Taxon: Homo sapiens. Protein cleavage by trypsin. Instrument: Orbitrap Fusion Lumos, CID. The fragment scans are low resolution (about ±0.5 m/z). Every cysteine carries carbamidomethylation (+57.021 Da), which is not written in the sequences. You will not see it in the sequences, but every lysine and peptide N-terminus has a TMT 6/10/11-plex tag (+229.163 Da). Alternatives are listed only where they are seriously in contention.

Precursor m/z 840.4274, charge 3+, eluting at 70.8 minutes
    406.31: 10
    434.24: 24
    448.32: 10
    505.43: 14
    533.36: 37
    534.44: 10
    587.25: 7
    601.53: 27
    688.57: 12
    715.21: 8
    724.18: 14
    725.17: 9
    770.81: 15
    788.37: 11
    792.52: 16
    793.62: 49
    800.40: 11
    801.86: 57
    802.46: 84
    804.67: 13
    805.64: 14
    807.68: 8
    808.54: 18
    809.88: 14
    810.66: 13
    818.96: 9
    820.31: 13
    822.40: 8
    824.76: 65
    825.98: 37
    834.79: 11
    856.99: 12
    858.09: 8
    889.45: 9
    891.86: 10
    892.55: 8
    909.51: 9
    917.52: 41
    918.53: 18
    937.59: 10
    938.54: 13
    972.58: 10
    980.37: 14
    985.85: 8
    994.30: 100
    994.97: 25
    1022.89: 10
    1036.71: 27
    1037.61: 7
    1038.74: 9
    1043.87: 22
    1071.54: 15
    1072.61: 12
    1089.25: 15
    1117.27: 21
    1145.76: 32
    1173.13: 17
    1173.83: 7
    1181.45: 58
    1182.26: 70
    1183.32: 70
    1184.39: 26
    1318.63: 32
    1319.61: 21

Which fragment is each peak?
994.30 y17++ | 801.86 y13++ | 917.52 b7+ | 533.36 b3+ | 1318.63 y11+ | 601.53 b9++ | 1036.71 b17++ | 434.24 b2+ | 1043.87 y18++ | 1319.61 y11+ M+1 | 1117.27 y19++ | 918.53 b7+ M+1 | 1173.13 b19++ | 980.37 y8+ | 505.43 a3+ | 788.37 b6+ | 834.79 parent-H2O+++ | 534.44 b3+ M+1 | 448.32 y3+ | 406.31 a2+ | 909.51 y7+

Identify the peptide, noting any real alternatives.
GFVPASEQRPLQATACECLR - 99%

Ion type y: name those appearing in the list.
y3, y7, y8, y11, y13, y17, y18 and y19.